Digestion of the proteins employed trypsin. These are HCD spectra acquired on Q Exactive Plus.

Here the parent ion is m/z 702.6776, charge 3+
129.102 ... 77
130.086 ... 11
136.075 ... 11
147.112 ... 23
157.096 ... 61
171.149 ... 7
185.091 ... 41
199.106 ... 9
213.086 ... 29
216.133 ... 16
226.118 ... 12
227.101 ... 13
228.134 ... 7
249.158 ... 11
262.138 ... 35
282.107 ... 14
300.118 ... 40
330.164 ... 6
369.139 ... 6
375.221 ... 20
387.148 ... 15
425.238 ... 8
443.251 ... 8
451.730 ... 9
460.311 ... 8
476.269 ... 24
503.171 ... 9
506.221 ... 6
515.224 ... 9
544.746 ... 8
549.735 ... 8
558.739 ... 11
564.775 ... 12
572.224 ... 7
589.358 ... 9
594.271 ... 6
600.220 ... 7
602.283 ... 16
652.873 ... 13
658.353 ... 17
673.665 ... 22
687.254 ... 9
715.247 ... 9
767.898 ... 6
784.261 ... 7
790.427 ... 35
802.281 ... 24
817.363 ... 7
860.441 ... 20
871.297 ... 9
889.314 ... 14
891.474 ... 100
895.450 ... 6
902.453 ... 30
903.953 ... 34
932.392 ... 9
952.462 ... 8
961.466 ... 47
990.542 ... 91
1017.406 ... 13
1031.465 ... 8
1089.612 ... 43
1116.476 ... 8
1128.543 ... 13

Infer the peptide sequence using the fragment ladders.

Since the precursor at m/z 702.6776 has charge 3+, its neutral mass is 2105.011 Da.

Starting from water plus a proton (19.018), the y series reads from the C-terminus:
y1 147.112: +128.094 = K
y2 262.138: +115.026 = D
y3 375.221: +113.083 = L/I
y4 476.269: +101.048 = T
y5 589.358: +113.089 = L/I
y7 790.427: +201.069 = a gap consistent with N + S
y8 891.474: +101.047 = T
y9 990.542: +99.068 = V
y10 1089.612: +99.070 = V
Delta mass, final y ion to intact peptide (MH+): 1016.41 = a stretch that the mass alone does not identify

We read the b series from the N-terminus, starting from a proton (1.007):
b2 185.091: +184.084 = a gap consistent with P + S
b3 300.118: +115.027 = D
b4 387.148: +87.030 = S
b6 572.224: +185.076 = a gap consistent with A + N, or G + Q
b7 687.254: +115.030 = D
b8 802.281: +115.027 = D
b9 889.314: +87.033 = S
b10 1017.406: +128.092 = K
b11 1116.476: +99.070 = V

Result: (184.084 Da)DS(185.076 Da)DDSKVVT(201.069 Da)LTLDK, incomplete where a mass is shown. Mass does not tell L from I, so L stands for either.

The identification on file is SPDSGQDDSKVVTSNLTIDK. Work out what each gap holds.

184.084 = SP (calculated 184.085)
185.076 = GQ (calculated 185.080)
201.069 = SN (calculated 201.075)
Whole peptide: calculated 2105.012 Da, measured 2105.011.

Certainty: 90%
Other candidates: PSDSGQDDSKVVTSNLTIDK - 5%
Explained peaks for the leading candidate: y8 at 891.474, y9 at 990.542, y1-H2O at 129.102, a2 at 157.096, y18^2 at 961.466, y10 at 1089.612, b2 at 185.091, b3 at 300.118, y7 at 790.427, y2 at 262.138, y17^2 at 903.953, PD internal at 213.086, y4 at 476.269, b8 at 802.281, y1 at 147.112, y19^3 at 673.665, y16^2 at 860.441, y3 at 375.221, SK internal at 216.133, b4 at 387.148, b3-H2O at 282.107, b9 at 889.314, b10 at 1017.406, y12^2 at 652.873, b11^2 at 558.739, y1-NH3 at 130.086, b9-H2O at 871.297, b7 at 687.254, y5 at 589.358, b11-H2O^2 at 549.735, y18-H2O^2 at 952.462, LTID internal at 443.251, b11 at 1116.476, NL internal at 228.134, b6 at 572.224, PDSGQD internal at 600.220, b4-H2O at 369.139, y14^2 at 767.898, TID internal at 330.164